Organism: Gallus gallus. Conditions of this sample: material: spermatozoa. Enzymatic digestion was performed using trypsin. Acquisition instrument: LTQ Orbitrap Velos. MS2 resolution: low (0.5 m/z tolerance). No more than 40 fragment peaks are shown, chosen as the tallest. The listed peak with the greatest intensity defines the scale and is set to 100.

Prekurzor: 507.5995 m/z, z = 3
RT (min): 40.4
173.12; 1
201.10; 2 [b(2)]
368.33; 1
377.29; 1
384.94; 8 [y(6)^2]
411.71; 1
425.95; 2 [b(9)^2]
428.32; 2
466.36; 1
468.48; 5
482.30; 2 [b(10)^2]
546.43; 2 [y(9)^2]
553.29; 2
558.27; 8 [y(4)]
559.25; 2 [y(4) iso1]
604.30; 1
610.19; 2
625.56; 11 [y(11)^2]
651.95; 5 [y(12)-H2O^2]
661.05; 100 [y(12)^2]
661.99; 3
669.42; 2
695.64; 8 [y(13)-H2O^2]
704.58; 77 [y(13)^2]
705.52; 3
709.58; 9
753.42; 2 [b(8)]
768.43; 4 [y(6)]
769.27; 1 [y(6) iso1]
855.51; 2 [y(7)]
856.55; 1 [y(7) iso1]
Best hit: ISAGTHVSPLGYYR
Certainty: almost certain
Alternatives: none in contention
Chemical formula: C69H105N19O20
Theoretical neutral mass: 1519.7783 Da
Bond coverage: 8 of 13
Protein match: Radial spoke head component 4A (LOC107049033, A0A8V0YSE6)
Position in protein: 426-439
Protein's organism: Gallus gallus
Residues whose order the peaks leave open: G4-T5, H6-V7, G11-R14